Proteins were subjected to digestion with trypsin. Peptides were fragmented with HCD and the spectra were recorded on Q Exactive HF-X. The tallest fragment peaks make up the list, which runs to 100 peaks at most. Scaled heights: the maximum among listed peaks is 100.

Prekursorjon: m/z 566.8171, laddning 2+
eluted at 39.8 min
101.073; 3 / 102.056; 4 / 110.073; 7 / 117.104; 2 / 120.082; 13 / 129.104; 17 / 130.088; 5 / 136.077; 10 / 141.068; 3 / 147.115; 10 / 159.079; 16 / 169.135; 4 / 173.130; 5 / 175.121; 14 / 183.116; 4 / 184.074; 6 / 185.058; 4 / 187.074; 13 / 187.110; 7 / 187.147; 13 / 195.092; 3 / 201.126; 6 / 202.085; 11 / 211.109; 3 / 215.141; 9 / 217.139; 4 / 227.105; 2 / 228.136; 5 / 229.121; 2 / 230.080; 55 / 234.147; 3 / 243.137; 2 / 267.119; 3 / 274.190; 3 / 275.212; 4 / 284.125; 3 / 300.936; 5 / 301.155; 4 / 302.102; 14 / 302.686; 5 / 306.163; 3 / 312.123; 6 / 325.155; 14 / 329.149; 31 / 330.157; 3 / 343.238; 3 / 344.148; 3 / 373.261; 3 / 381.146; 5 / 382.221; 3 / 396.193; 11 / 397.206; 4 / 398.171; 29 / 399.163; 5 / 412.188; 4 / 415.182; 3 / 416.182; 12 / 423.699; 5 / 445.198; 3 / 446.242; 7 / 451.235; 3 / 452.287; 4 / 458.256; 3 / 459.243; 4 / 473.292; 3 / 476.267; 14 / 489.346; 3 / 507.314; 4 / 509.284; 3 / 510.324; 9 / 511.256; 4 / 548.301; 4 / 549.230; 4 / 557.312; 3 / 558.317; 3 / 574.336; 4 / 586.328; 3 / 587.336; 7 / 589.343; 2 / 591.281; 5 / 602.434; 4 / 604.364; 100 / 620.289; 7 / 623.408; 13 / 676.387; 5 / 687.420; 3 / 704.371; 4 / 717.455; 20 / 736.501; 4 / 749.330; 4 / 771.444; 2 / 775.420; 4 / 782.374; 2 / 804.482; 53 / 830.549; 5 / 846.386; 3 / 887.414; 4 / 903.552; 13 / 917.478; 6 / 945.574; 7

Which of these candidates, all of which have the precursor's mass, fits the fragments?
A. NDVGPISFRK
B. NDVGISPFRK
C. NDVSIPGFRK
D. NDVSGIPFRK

The answer is C.

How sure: very high, 99%
What each peak is: 120.082 = imm F, 129.104 = y1-H2O, 130.088 = y1-NH3, 147.115 = y1, 173.130 = int. SI-CO, 183.116 = int. SI-H2O, 187.110 = int. VS, 201.126 = int. SI, 202.085 = a2, 230.080 = b2, 301.155 = a3, 302.686 = y5²⁺, 312.123 = b3-NH3, 329.149 = b3, 398.171 = b4-H2O, 416.182 = b4, 458.256 = int. PGFR, 507.314 = y4, 511.256 = b5-H2O, 587.336 = y5-NH3, 604.364 = y5, 717.455 = y6, 804.482 = y7, 903.552 = y8